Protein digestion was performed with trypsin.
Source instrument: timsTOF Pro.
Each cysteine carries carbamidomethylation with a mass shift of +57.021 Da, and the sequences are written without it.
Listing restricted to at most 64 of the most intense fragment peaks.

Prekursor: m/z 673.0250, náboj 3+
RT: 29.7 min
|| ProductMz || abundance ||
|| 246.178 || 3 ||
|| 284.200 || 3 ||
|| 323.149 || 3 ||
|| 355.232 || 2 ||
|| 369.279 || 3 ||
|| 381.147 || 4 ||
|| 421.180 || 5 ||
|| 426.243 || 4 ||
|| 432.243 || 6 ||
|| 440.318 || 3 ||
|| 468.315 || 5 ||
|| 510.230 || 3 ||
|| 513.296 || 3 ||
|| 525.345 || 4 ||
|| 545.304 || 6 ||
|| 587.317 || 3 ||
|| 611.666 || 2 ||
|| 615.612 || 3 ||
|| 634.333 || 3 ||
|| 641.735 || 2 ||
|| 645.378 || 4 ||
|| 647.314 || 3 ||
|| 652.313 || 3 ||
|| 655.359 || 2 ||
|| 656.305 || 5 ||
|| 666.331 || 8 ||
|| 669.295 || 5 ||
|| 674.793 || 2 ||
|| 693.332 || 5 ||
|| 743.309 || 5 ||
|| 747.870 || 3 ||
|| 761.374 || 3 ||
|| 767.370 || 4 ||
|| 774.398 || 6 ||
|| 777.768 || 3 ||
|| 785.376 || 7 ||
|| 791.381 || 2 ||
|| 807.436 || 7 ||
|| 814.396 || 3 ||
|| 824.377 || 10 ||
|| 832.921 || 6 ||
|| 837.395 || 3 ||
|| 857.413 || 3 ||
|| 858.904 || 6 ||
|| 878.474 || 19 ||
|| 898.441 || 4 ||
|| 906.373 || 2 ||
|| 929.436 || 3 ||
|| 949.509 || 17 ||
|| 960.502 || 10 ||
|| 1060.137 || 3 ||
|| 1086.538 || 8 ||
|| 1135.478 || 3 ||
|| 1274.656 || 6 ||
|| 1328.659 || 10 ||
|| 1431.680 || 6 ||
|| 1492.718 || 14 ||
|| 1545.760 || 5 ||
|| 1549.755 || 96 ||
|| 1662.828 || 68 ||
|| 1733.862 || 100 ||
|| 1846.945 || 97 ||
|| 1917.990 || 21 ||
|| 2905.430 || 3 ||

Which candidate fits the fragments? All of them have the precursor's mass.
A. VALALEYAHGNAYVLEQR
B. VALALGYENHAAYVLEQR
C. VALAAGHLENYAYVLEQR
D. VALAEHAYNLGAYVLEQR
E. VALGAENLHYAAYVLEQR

(B)

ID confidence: 99%
Labelled peaks: b(3) = 284.200; int NHA = 323.149; b(4) = 355.232; b(5) = 468.315; b(6) = 525.345; y(4) = 545.304; y(6) = 807.436; y(7) = 878.474; y(8) = 949.509; y(12) = 1492.718; y(13) = 1549.755; y(14) = 1662.828; y(15) = 1733.862; y(16) = 1846.945; y(17) = 1917.990